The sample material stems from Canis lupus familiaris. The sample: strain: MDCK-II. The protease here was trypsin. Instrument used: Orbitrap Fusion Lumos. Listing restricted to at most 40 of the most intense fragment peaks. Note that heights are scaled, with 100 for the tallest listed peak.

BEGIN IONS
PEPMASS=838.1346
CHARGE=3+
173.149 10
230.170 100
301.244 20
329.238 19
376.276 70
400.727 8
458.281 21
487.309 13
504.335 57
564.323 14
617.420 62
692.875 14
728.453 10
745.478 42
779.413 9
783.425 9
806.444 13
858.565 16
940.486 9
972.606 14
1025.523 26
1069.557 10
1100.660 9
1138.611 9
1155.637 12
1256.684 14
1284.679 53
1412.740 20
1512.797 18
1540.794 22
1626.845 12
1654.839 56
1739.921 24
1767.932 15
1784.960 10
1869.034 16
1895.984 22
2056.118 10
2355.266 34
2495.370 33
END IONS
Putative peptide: (tmt)-VEADRGQGLEQQNLQLQK(tmt) [99%]
Mods: a TMT 6/10/11-plex tag on the N-terminus and a TMT 6/10/11-plex tag on K18; Molecular formula: C101[13C]8H184N30[15N]2O35; Precursor error: +0.3 ppm; Share of listed intensity explained: 81%; Bond coverage: 12 of 17; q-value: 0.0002; Organism: Canis lupus; Observed mass: 2511.382 Da
What each peak is: 230.170 is cleaved tag, 301.244 is a1, 329.238 is b1, 376.276 is y1, 400.727 is b5^2, 458.281 is b2, 487.309 is y2-NH3, 504.335 is y2, 617.420 is y3, 728.453 is y4-NH3, 745.478 is y4, 783.425 is b5-NH3, 858.565 is y5, 972.606 is y6, 1025.523 is b8-NH3, 1100.660 is y7, 1138.611 is b9-NH3, 1155.637 is b9, 1256.684 is a10, 1284.679 is b10, 1412.740 is b11, 1512.797 is a12, 1540.794 is b12, 1626.845 is a13, 1654.839 is b13, 1739.921 is a14, 1767.932 is b14, 1895.984 is b15